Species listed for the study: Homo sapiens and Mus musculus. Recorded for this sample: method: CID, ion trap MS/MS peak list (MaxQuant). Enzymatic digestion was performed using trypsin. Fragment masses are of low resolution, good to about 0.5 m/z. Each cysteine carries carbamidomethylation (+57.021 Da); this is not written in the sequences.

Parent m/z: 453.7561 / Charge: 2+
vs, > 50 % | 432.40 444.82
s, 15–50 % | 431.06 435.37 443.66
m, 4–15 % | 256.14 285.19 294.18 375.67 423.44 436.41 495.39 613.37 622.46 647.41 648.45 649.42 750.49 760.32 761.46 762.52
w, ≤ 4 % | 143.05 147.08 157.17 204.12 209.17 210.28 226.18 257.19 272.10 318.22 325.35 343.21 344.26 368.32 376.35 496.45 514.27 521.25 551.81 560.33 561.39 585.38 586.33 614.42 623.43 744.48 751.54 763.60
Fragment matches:
mz,ion
147.08,y1 +K
294.18,y2 +F
521.25,y4 +QV
622.46,y5 +T
750.49,y6 +Q
157.17,b1 +(carb)-L
285.19,b2 +Q
514.27,b4 +TQ
613.37,b5 +V
760.32,b6 +F
368.32,b3-H2O
585.38,a5
444.82,prec-H2O^2
614.42,b5 13C
623.43,y5 13C
751.54,y6 13C
Call: (carb)-LQTQVFK
Probability: 90%
Elemental formula: C41H67N11O12
Calculated monoisotopic mass: 905.4971 Da
Intensity explained: 43%
Bonds covered: 6 of 6
Neutral mass: 905.498 Da
Residues whose order the peaks leave open: none